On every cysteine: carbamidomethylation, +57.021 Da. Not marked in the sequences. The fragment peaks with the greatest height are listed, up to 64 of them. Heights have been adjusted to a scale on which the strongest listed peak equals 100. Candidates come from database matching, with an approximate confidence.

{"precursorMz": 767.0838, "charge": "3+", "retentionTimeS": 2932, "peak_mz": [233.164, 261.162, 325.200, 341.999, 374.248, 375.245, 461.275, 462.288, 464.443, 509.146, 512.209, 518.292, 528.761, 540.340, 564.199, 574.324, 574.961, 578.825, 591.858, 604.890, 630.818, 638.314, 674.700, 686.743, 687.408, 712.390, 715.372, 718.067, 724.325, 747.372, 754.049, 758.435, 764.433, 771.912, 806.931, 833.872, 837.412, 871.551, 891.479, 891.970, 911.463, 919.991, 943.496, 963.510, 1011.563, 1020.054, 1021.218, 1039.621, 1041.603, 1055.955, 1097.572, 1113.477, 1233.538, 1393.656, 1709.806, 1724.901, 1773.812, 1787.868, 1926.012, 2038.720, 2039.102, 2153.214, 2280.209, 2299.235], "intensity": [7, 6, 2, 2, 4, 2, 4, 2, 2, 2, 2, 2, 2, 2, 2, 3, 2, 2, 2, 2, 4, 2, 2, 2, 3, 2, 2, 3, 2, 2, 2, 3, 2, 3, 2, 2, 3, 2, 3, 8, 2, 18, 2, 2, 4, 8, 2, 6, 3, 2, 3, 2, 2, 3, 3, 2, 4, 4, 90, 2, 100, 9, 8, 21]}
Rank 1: FILSGGGTGGHIYPAIAIANELK
Certainty: 90%
Modifications: none | Theoretical neutral mass: 2298.2372 Da | Intensity explained: 74% | Backbone bonds with an ion: 11 of 22 | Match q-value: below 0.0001 | Protein match: UDP-N-acetylglucosamine--N-acetylmuramyl-(pentapeptide) pyrophosphoryl-undecaprenol N-acetylglucosamine transferase (murG, A5FIY3) | Position in protein: 6-28 | Residues whose order the peaks leave open: G7-I12, P14-I16, A19-K23
Peaks accounted for: [(574.324, "y(5)"), (687.408, "y(6)"), (758.435, "y(7)"), (1039.621, "y(10)"), (1724.901, "y(17)"), (891.479, "y(18)^2"), (919.991, "y(19)^2"), (1926.012, "y(20)"), (963.510, "y(20)^2"), (2039.102, "y(21)"), (1020.054, "y(21)^2"), (718.067, "y(22)^3"), (261.162, "b(2)"), (374.248, "b(3)"), (461.275, "b(4)"), (518.292, "b(5)"), (1097.572, "b(12)"), (630.818, "b(13)^2"), (806.931, "b(17)^2"), (911.463, "y(19)-NH3^2"), (715.372, "b(8)-H2O"), (233.164, "a(2)"), (2299.235, "parent")]

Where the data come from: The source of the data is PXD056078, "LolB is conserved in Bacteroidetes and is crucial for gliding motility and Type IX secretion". The sample under study is from Flavobacterium johnsoniae. The enzyme used for digestion was trypsin. The experiment used timsTOF Pro as its mass spectrometer.